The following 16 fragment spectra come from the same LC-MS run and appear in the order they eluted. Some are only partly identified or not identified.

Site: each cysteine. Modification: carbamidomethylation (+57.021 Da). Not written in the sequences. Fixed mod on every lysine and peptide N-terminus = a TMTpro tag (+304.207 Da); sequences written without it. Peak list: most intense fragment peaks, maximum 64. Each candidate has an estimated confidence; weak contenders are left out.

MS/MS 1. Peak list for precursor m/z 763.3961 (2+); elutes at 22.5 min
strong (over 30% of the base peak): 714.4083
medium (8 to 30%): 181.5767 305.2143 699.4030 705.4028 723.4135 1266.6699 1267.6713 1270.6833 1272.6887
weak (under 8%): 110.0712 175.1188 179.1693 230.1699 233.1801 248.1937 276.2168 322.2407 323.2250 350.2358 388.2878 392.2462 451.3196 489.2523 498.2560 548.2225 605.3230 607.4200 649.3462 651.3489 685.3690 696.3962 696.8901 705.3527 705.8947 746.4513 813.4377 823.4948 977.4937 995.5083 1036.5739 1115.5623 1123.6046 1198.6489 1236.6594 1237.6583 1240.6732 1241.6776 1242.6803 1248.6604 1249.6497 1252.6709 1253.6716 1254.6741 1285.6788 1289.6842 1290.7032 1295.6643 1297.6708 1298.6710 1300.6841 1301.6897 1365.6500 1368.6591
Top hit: SGSS[+79.9663]SERK
Reliability: 60%
Competing matches: SGS[+79.9663]SSERK (35%)
The doubt is over which residue is modified.
Observed mass: 1524.778 Da
What each peak is, assuming the first: cleaved tag = 305.2143, b1 = 392.2462, y1 = 451.3196, b7-H3PO4²⁺ = 489.2523, b4-H3PO4 = 605.3230, y2 = 607.4200, precursor-H3PO4²⁺ = 714.4083, y4 = 823.4948, b7-H3PO4 = 977.4937, y7-H3PO4 = 1036.5739

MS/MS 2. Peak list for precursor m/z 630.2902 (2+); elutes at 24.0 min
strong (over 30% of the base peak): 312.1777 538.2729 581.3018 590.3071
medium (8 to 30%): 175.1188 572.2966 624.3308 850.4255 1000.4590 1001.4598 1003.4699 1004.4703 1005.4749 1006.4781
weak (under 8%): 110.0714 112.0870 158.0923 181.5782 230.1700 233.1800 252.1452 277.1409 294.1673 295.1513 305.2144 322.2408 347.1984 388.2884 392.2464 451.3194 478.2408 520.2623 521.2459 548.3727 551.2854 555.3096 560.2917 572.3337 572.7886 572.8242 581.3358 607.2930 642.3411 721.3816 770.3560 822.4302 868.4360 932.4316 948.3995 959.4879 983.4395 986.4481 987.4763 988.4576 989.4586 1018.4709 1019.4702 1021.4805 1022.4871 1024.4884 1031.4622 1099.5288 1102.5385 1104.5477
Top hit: SYS[+79.9663]PEHR
Reliability: 99%
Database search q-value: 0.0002 | Observed mass: 1258.566 Da | Order taken from the database: P4-E5
What each peak is: imm. H = 110.0714, imm. R-NH3 = 112.0870, y1-NH3 = 158.0923, y1 = 175.1188, y2-H2O = 294.1673, y2-NH3 = 295.1513, cleaved tag = 305.2144, y2 = 312.1777, b1 = 392.2464, y4-H2O = 520.2623, y4-NH3 = 521.2459, y4 = 538.2729, b2 = 555.3096, precursor-H3PO4²⁺ = 581.3018, y5-H3PO4 = 607.2930, b3-H3PO4 = 624.3308, b4-H3PO4 = 721.3816, y6-H3PO4 = 770.3560, b5-H3PO4 = 850.4255, b5 = 948.3995, b6-H3PO4 = 987.4763

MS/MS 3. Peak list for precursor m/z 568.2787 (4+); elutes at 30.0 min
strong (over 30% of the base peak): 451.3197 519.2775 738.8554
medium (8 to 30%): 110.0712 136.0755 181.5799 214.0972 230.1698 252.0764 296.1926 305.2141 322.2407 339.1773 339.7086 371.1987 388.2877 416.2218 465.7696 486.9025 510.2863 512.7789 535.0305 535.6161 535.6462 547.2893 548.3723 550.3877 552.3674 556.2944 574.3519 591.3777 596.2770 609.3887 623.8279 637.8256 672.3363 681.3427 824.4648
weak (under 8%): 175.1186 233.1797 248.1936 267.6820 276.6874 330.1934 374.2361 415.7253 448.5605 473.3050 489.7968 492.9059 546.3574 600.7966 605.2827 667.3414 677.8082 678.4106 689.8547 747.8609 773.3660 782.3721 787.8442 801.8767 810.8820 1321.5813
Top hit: S[+79.9663]VHREESYSDSGTK
Reliability: 98%
Observed mass: 2269.086 Da | Order taken from the database: S1-S7, Y8-D10
What each peak is: imm. H = 110.0712, imm. Y = 136.0755, y2-H2O²⁺ = 267.6820, y2²⁺ = 276.6874, y3-H2O²⁺ = 296.1926, cleaved tag = 305.2141, y4-H2O²⁺ = 339.7086, y1 = 451.3197, b2-H3PO4 = 473.3050, b6-H3PO4²⁺ = 512.7789, y2 = 552.3674, b7-H3PO4²⁺ = 556.2944, y3-H2O = 591.3777, b7-H2O²⁺ = 596.2770, b7²⁺ = 605.2827, y3 = 609.3887, b8-H3PO4²⁺ = 637.8256, b8-H2O²⁺ = 677.8082, y4-H2O = 678.4106, b9-H3PO4²⁺ = 681.3427, b10-H3PO4²⁺ = 738.8554, y11-NH3²⁺ = 773.3660, b11-H3PO4²⁺ = 782.3721, b10²⁺ = 787.8442, b12-H3PO4²⁺ = 810.8820

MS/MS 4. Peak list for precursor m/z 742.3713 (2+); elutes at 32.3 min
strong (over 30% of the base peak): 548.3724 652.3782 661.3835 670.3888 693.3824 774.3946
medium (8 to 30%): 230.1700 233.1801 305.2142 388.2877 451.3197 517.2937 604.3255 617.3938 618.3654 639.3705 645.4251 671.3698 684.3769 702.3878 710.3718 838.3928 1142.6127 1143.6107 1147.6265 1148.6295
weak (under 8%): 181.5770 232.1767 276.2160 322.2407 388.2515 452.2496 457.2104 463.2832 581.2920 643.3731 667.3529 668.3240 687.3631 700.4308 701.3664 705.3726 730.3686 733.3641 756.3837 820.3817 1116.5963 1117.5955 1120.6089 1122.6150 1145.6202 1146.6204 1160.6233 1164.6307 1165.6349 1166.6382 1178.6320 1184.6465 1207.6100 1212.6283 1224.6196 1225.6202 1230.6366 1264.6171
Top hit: M[+15.9949]ESTS[+79.9663]PK
Reliability: 95%
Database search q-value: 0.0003 | Observed mass: 1482.728 Da | Order taken from the database: T4-S5
What each peak is: cleaved tag = 305.2142, y1 = 451.3197, b1 = 452.2496, b2-CH4SO = 517.2937, y2 = 548.3724, b2 = 581.2920, b3-CH4SO = 604.3255, y3-H3PO4 = 617.3938, b3 = 668.3240, precursor-H3PO4²⁺ = 693.3824, b4-CH4SO = 705.3726, precursor-CH4SO²⁺ = 710.3718, precursor-H2O²⁺ = 733.3641, b5-H3PO4 = 838.3928

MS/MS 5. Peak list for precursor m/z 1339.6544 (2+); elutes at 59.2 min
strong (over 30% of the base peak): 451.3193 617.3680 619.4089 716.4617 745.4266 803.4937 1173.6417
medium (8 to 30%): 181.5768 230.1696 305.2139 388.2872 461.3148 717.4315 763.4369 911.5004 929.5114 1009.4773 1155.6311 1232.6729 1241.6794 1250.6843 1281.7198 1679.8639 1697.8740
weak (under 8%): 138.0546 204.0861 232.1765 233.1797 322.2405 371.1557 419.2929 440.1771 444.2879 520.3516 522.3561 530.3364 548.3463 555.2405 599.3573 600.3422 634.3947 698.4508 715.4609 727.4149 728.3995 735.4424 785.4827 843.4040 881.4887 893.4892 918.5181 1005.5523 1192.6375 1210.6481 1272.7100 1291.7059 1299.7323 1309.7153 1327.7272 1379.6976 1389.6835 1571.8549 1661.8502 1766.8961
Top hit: RSS[+79.9663]QPS[+79.9663]PTTVPASDSPPAK
Reliability: 60%
Competing matches: RSSQPS[+79.9663]PTT[+79.9663]VPASDSPPAK (10%); RSS[+79.9663]QPSPTT[+79.9663]VPASDSPPAK (10%); RSSQPS[+79.9663]PT[+79.9663]TVPASDSPPAK (5%)
The doubt is over which residue is modified.
Observed mass: 2677.294 Da
What each peak is, assuming the first: cleaved tag = 305.2139, internal-PASD = 371.1557, y1 = 451.3193, b1 = 461.3148, a2 = 520.3516, y2 = 522.3561, b2-H2O = 530.3364, b2 = 548.3463, internal-PASDSP = 555.2405, b3-H3PO4 = 617.3680, y3 = 619.4089, y4-H2O = 698.4508, y4 = 716.4617, b4-H3PO4 = 745.4266, y5-H2O = 785.4827, y5 = 803.4937, b4 = 843.4040, y6 = 918.5181, y7 = 1005.5523, b6-H3PO4 = 1009.4773, y9-H2O = 1155.6311, y9 = 1173.6417, y10 = 1272.7100, y13 = 1571.8549

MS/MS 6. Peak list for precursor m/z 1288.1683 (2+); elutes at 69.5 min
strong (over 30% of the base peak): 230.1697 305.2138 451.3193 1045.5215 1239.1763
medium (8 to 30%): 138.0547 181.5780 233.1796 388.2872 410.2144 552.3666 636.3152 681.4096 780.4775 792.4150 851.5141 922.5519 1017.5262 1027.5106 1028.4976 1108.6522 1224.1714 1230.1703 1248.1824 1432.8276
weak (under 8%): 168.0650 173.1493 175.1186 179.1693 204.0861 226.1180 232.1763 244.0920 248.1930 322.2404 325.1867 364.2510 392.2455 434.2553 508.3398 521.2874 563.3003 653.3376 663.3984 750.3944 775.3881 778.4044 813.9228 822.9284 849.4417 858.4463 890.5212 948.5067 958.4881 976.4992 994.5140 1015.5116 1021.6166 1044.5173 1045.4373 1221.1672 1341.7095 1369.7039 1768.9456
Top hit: SEDRPSS[+79.9663]PQVSVAAVETK
Reliability: 98%
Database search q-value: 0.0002 | Observed mass: 2574.322 Da | Order taken from the database: P5-S6, P8-V10
What each peak is: internal-PQ = 226.1180, cleaved tag = 305.2138, internal-PQV = 325.1867, a1 = 364.2510, b1 = 392.2455, y1 = 451.3193, b2 = 521.2874, y2 = 552.3666, b3 = 636.3152, y3-H2O = 663.3984, y3 = 681.4096, b4-NH3 = 775.3881, b12-H3PO4²⁺ = 778.4044, y4 = 780.4775, b4 = 792.4150, b13-H3PO4²⁺ = 813.9228, b14-H3PO4²⁺ = 849.4417, y5 = 851.5141, y6 = 922.5519, a6 = 948.5067, b6-H2O = 958.4881, b6 = 976.4992, y7 = 1021.6166, b7-H3PO4 = 1045.5215, y8 = 1108.6522, precursor-H3PO4²⁺ = 1239.1763, b10-H3PO4 = 1369.7039, y11 = 1432.8276

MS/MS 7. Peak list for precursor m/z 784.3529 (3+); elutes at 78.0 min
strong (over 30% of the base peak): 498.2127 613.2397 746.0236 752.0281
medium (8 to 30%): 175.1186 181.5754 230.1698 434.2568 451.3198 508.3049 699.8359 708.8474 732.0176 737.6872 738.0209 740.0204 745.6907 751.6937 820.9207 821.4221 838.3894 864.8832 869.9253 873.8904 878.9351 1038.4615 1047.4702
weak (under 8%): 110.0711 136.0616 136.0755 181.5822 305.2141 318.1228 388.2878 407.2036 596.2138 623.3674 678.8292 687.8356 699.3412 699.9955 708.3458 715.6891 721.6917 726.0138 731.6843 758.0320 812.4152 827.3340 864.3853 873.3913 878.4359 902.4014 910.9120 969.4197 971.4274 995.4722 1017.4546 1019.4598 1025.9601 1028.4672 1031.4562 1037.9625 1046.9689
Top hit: EGS[+79.9663]YDRYLRVDDYCR
Reliability: 90%
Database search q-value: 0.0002 | Observed mass: 2350.037 Da | Order taken from the database: G2-D5, R6-R9, V10-D11, Y13-C14
What each peak is: imm. Y = 136.0755, y1 = 175.1186, cleaved tag = 305.2141, y2-NH3 = 318.1228, b1 = 434.2568, y3 = 498.2127, y4-NH3 = 596.2138, y4 = 613.2397, y10-H2O²⁺ = 699.3412, y10-NH3²⁺ = 699.8359, y10²⁺ = 708.3458, y10²⁺ 13C = 708.8474, precursor-H3PO4³⁺ = 751.6937, b11-H3PO4²⁺ = 820.9207, b11-H3PO4²⁺ 13C = 821.4221, y6 = 827.3340, b5-H3PO4 = 838.3894, b12-H3PO4²⁺ = 878.4359, b12-H3PO4²⁺ 13C = 878.9351

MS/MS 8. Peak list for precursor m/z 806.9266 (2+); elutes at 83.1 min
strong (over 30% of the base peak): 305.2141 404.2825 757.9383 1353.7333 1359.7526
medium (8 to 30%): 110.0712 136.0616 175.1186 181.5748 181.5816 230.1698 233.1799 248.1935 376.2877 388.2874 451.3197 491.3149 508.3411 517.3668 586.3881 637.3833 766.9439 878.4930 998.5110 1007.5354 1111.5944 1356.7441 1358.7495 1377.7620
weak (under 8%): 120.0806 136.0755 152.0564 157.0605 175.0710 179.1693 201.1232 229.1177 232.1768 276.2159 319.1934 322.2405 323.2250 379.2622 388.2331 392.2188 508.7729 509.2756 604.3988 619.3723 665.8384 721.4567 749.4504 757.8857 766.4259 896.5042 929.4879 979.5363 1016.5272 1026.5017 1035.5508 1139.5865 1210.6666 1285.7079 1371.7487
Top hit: VIS[+79.9663]YEEGK
Reliability: 99%
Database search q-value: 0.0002 | Observed mass: 1611.839 Da | Order taken from the database: none
What each peak is: imm. Y = 136.0755, cleaved tag = 305.2141, a1 = 376.2877, b1 = 404.2825, y1 = 451.3197, y2-NH3 = 491.3149, y2 = 508.3411, b2 = 517.3668, b3-H3PO4 = 586.3881, y3-H2O = 619.3723, y3 = 637.3833, b4-H3PO4 = 749.4504, precursor-H3PO4²⁺ = 757.9383, y4 = 766.4259, b5-H3PO4 = 878.4930, y5 = 929.4879, y6-H3PO4 = 998.5110, b6-H3PO4 = 1007.5354, y7-H3PO4 = 1111.5944

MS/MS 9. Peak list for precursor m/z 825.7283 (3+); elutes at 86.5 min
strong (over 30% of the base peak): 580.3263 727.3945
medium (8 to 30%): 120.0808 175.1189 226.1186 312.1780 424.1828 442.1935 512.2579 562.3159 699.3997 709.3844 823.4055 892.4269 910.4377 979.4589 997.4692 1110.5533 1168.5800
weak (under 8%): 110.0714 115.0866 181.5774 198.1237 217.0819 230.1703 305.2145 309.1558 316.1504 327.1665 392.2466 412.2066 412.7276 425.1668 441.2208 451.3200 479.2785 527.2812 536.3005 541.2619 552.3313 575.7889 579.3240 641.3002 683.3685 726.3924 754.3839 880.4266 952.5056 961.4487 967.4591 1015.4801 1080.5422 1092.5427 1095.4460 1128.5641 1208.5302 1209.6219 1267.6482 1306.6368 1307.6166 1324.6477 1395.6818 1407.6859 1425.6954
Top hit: SSTFPQTDVLSSS[+79.9663]LEAEHR
Reliability: 98%
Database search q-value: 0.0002 | Observed mass: 2474.163 Da | Order taken from the database: P5-Q6, T7-D8, S11-S13
What each peak is: imm. H = 110.0714, imm. F = 120.0808, y1 = 175.1189, internal-PQ-CO = 198.1237, internal-TD = 217.0819, internal-PQ = 226.1186, cleaved tag = 305.2145, internal-PQT-H2O = 309.1558, y2 = 312.1780, internal-TDV = 316.1504, internal-PQT = 327.1665, b1 = 392.2466, y7-H3PO4²⁺ = 412.2066, y3 = 441.2208, internal-PQTD = 442.1935, b2 = 479.2785, y4 = 512.2579, internal-PQTDV = 541.2619, a3 = 552.3313, b3-H2O = 562.3159, b3 = 580.3263, y5 = 641.3002, a4 = 699.3997, b4-H2O = 709.3844, b4 = 727.3945, y6 = 754.3839, y7-H3PO4 = 823.4055, y8-H3PO4 = 910.4377, b6 = 952.5056, y9-H3PO4 = 997.4692, y9 = 1095.4460, y10-H3PO4 = 1110.5533, b8 = 1168.5800, y10 = 1208.5302, y11-H3PO4 = 1209.6219, b9 = 1267.6482, y12-H3PO4 = 1324.6477, y13-H3PO4 = 1425.6954

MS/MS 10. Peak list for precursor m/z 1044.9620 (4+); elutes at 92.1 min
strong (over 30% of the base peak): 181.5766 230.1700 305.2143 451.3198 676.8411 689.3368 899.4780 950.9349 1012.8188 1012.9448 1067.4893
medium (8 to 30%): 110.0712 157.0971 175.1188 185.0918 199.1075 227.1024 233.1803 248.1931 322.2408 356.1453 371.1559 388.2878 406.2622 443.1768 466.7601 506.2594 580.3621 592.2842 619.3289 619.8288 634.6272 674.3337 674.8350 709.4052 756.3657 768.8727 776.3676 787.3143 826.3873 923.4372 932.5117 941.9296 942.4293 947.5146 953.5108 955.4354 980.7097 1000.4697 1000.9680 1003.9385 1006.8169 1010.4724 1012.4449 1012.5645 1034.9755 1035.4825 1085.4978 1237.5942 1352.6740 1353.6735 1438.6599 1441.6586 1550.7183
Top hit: LRNEDYHDYSSTDVSPEESPSEGLGSFSPGS[+79.9663]YQR
Reliability: 90%
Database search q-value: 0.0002 | Observed mass: 4175.819 Da | Order taken from the database: L1-D5, Y6-D8, Y9-D13, S15-S28, P29-Q33
What each peak is: imm. H = 110.0712, y1 = 175.1188, cleaved tag = 305.2143, internal-PEE = 356.1453, internal-PSEG = 371.1559, internal-SPEE = 443.1768, b5²⁺ = 466.7601, y5-H3PO4 = 592.2842, b8²⁺ = 674.3337, b8²⁺ 13C = 674.8350, y6-H3PO4 = 689.3368, y7-H3PO4 = 776.3676, y6 = 787.3143, y8-H3PO4 = 923.4372, b5 = 932.5117, b13-H2O²⁺ = 941.9296, b13-NH3²⁺ = 942.4293, b13²⁺ = 950.9349, b14²⁺ = 1000.4697, b14²⁺ 13C = 1000.9680, y9-H3PO4 = 1010.4724, b15-H2O²⁺ = 1034.9755, y10-H3PO4 = 1067.4893, y12-H3PO4 = 1237.5942, y15-H3PO4 = 1550.7183

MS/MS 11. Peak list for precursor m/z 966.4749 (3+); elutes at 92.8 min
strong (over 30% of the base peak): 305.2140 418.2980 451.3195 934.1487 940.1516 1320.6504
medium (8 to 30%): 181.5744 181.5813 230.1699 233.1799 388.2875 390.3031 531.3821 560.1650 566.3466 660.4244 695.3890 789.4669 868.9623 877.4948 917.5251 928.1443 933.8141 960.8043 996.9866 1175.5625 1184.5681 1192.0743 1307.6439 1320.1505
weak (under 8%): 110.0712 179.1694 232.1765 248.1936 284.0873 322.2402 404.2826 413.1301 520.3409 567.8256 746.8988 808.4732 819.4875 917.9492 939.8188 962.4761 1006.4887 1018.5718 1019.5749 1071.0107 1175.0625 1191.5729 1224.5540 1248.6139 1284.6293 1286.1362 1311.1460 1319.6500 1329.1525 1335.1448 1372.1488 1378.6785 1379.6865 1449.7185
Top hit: LLEEQTCEAASETRS[+79.9663]IEDK
Reliability: 85%
Competing matches: LLEEQTCEAASET[+79.9663]RSIEDK (10%)
The doubt is over which residue is modified.
Observed mass: 2896.403 Da | Order taken from the database: C7-E8, S11-S15
What each peak is, assuming the first: cleaved tag = 305.2140, a1 = 390.3031, b1 = 418.2980, y1 = 451.3195, b2 = 531.3821, y2 = 566.3466, y7-H3PO4²⁺ = 567.8256, b3 = 660.4244, y3 = 695.3890, y11-H3PO4²⁺ = 746.8988, b4 = 789.4669, y4 = 808.4732, y5-H3PO4 = 877.4948, b5 = 917.5251, precursor-H3PO4³⁺ = 933.8141, precursor-NH3³⁺ = 960.8043, b6 = 1018.5718, b18-H3PO4²⁺ = 1175.0625, y18-H3PO4²⁺ = 1191.5729, b8 = 1307.6439, b9 = 1378.6785, b9 13C = 1379.6865, b10 = 1449.7185

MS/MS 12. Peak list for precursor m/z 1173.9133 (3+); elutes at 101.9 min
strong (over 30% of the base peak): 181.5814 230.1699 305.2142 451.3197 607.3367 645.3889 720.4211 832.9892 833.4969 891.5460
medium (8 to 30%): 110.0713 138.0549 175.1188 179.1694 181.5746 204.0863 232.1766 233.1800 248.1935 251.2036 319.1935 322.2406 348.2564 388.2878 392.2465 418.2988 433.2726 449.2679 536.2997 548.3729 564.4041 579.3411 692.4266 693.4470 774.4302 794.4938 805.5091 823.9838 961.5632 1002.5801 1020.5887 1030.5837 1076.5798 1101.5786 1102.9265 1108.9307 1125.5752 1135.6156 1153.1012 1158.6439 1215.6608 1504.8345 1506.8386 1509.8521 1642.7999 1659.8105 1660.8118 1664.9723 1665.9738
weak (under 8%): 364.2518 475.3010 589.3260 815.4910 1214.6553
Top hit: SGSALLQS[+79.9663]QSS[+79.9663]TEDPKDEPTELK
Reliability: 30%
Competing matches: SGSALLQS[+79.9663]QS[+79.9663]STEDPKDEPTELK (25%); SGSALLQS[+79.9663]QSST[+79.9663]EDPKDEPTELK (15%); SGSALLQSQS[+79.9663]S[+79.9663]TEDPKDEPTELK (15%)
The doubt is over which residue is modified.
Observed mass: 3518.718 Da
What each peak is, assuming the first: cleaved tag = 305.2142, a1 = 364.2518, b1 = 392.2465, b2 = 449.2679, y1 = 451.3197, b3 = 536.2997, y2 = 564.4041, a4 = 579.3411, b4-H2O = 589.3260, b4 = 607.3367, internal-DPK = 645.3889, a5 = 692.4266, y3 = 693.4470, b5 = 720.4211, internal-EDPK = 774.4302, y4 = 794.4938, a6 = 805.5091, b6-H2O = 815.4910, y9-H2O²⁺ = 823.9838, y9²⁺ = 832.9892, b6 = 833.4969, y5 = 891.5460, b7 = 961.5632, y6-H2O = 1002.5801, y6 = 1020.5887, b8-H3PO4 = 1030.5837, y7 = 1135.6156, b9-H3PO4 = 1158.6439, y9 = 1664.9723, y9 13C = 1665.9738

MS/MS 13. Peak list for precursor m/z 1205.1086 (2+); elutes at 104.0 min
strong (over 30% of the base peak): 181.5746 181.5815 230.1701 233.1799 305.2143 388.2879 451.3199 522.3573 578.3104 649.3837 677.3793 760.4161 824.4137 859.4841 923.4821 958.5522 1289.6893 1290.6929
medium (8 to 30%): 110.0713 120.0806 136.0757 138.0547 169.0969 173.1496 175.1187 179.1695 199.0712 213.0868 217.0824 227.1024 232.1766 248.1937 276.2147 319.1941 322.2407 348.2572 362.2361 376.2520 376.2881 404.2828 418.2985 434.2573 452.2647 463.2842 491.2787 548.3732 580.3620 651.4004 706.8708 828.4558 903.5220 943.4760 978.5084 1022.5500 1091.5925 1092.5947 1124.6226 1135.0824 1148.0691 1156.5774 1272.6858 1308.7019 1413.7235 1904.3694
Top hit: GESVM[+15.9949]VVPTLS[+79.9663]EEEAK
Reliability: 95%
Observed mass: 2408.203 Da | Order taken from the database: P8-E13
What each peak is: cleaved tag = 305.2143, b1 = 362.2361, y1 = 451.3199, a2 = 463.2842, b2 = 491.2787, y2 = 522.3573, b3 = 578.3104, a4 = 649.3837, y3 = 651.4004, b4 = 677.3793, b5-CH4SO = 760.4161, b5 = 824.4137, b6-CH4SO = 859.4841, b6 = 923.4821, b7-CH4SO = 958.5522, y6-H3PO4 = 978.5084, b7 = 1022.5500, y7-H3PO4 = 1091.5925, y9-H3PO4 = 1289.6893, y9-H3PO4 13C = 1290.6929

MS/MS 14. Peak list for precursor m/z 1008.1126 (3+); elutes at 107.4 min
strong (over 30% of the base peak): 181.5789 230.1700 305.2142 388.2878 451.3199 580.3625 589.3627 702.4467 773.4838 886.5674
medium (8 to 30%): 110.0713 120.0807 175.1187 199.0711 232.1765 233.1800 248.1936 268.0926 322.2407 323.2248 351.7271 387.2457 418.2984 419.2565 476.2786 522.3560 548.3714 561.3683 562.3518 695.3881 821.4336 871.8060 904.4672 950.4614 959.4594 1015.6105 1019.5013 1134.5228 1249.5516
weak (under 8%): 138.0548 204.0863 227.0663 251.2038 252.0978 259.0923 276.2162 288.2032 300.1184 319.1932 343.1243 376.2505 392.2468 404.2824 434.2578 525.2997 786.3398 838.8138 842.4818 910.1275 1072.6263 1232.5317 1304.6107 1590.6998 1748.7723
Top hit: NGILAIEGTGS[+79.9663]DVDDDM[+15.9949]S[+79.9663]GDEK
Reliability: 45%
Competing matches: NGILAIEGT[+79.9663]GSDVDDDM[+15.9949]S[+79.9663]GDEK (45%); NGILAIEGT[+79.9663]GS[+79.9663]DVDDDM[+15.9949]SGDEK (10%)
The doubt is over which residue is modified.
Observed mass: 3021.316 Da
What each peak is, assuming the first: cleaved tag = 305.2142, b1 = 419.2565, y1 = 451.3199, b2 = 476.2786, a3 = 561.3683, y2-H2O = 562.3518, y2 = 580.3625, b3 = 589.3627, y3 = 695.3881, b4 = 702.4467, b5 = 773.4838, y5-H3PO4 = 821.4336, b6 = 886.5674, b7 = 1015.6105, b8 = 1072.6263

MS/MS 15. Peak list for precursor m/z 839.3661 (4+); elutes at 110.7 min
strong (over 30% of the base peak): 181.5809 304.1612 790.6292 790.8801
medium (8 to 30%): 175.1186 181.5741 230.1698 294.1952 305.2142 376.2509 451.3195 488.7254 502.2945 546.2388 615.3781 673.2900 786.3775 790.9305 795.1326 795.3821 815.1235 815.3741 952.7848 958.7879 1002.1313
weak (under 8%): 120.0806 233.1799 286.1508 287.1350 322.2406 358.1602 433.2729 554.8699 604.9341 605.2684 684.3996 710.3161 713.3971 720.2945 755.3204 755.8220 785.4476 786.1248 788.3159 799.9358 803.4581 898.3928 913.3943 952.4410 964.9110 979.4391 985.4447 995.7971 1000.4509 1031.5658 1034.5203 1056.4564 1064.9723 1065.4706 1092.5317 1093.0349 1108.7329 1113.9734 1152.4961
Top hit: AGS[+79.9663]ISTLDS[+79.9663]LDFARYSDDGNRETDER
Reliability: 35%
Competing matches: AGS[+79.9663]ISTLDSLDFARYS[+79.9663]DDGNRETDER (30%); AGS[+79.9663]ISTLDSLDFARY[+79.9663]SDDGNRETDER (20%)
The doubt is over which residue is modified.
Observed mass: 3353.435 Da
What each peak is, assuming the first: imm. F = 120.0806, y1 = 175.1186, y2-H2O = 286.1508, y2-NH3 = 287.1350, y2 = 304.1612, cleaved tag = 305.2142, b1 = 376.2509, b2 = 433.2729, y8²⁺ = 488.7254, b3-H3PO4 = 502.2945, y9²⁺ = 546.2388, b4-H3PO4 = 615.3781, b6-H3PO4 = 803.4581, y16-NH3²⁺ = 964.9110, b8-H3PO4 = 1031.5658

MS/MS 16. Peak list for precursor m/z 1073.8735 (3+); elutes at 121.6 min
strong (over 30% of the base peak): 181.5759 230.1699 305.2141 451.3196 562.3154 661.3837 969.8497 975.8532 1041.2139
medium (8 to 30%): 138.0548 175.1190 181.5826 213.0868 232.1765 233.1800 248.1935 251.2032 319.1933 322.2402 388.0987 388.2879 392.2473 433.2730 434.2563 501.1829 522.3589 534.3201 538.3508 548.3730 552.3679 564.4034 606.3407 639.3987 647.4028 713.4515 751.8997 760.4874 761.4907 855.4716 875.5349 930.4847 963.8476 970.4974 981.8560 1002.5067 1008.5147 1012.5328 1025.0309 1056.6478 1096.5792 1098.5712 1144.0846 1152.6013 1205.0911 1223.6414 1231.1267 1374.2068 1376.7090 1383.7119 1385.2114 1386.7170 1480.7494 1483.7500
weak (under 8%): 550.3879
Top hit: EQVPGDVS[+79.9663]PERTAAELEAAGDYVK
Reliability: 90%
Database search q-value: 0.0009 | Observed mass: 3218.599 Da | Order taken from the database: P4-D6, V7-S8, P9-D21
What each peak is: cleaved tag = 305.2141, b1 = 434.2563, y1 = 451.3196, a2 = 534.3201, y2 = 550.3879, b2 = 562.3154, b3 = 661.3837, y3 = 713.4515, b6 = 930.4847, y16²⁺ = 1012.5328, precursor-H3PO4³⁺ = 1041.2139, y18-H3PO4²⁺ = 1096.5792, b8-H3PO4 = 1098.5712, b21-H3PO4²⁺ = 1205.0911, y21-H3PO4²⁺ = 1231.1267

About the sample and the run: Species: Mus musculus. The study asks how the Parkinson's disease-linked LRRK2 G2019S variant, and a kinase-dead D1994A mutant, change LRRK2 substrate phosphorylation in mouse bone marrow-derived macrophages after lysosomal damage. Wild-type and mutant macrophages, untreated or treated with LLOMe, were compared by TMTpro 16-plex proteomics and phosphoproteomics with four replicates per condition. Conditions of this sample: material: bone marrow-derived macrophages. Digestion of the proteins employed trypsin. These are HCD spectra acquired on Orbitrap Eclipse.